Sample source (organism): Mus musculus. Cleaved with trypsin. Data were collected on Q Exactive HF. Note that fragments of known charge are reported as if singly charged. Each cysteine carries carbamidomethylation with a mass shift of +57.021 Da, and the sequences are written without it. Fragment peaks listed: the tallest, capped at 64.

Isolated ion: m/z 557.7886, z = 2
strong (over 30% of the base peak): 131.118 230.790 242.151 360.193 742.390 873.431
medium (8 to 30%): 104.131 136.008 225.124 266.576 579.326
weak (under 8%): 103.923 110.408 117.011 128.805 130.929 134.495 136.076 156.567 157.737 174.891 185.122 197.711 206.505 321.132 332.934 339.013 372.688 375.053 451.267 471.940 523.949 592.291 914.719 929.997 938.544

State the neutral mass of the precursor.
1113.563 Da, the result of (m/z minus 1.00728) times 2.

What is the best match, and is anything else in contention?
  IQMYGAYLR	99%

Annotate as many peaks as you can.
y3 451.267, y5 579.326, y6 742.390, y7 873.431, b2 242.151, b2-NH3 225.124, Imm-Y 136.076

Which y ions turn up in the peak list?
y3, y5, y6 and y7.